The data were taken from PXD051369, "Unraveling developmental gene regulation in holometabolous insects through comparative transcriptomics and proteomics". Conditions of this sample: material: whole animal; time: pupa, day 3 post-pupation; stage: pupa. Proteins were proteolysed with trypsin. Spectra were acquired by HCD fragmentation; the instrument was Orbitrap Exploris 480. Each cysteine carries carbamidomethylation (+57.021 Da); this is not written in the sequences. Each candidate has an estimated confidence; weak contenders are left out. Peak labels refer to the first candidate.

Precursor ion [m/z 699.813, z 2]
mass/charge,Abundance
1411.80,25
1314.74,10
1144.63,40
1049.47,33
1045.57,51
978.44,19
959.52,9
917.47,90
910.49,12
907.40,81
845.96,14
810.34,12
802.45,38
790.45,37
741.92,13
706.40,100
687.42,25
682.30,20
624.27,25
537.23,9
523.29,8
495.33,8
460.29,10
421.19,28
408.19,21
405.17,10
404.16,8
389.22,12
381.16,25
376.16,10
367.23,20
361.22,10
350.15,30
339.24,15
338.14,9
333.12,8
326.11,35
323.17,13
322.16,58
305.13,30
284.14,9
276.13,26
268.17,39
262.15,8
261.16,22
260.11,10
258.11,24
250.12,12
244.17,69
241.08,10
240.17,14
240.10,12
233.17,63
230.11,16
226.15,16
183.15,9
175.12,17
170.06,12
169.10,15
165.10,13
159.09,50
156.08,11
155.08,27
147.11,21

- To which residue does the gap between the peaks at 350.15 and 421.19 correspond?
  Gap of 71.04 observed, consistent with residue mass 71.04 for alanine (A).

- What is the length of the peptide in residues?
  11 residues long.

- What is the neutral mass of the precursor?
  Taking the proton mass 1.00728 off the m/z and then multiplying by 2 gives 1397.611 Da.

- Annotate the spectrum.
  {"147.11": "y1 +K", "408.19": "y3 +CT", "537.23": "y4 +E", "624.27": "y5 +S", "810.34": "y6 +W", "907.40": "y7 +P", "978.44": "y8 +A", "1049.47": "y9 +A", "350.15": "b2 +WY", "421.19": "b3 +A", "322.16": "a2", "159.09": "immonium W"}

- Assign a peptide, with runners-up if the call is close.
  WYAAPWSECTK
Certainty: secure
Other possibilities: nothing close

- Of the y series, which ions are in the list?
  y1, y3, y4, y5, y6, y7, y8 and y9.

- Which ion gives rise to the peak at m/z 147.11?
  The ion y1 gives the peak at m/z 147.11; it corresponds to the last residue (K), charge 1+.

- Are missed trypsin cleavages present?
  Zero.

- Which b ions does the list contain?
  b2 and b3.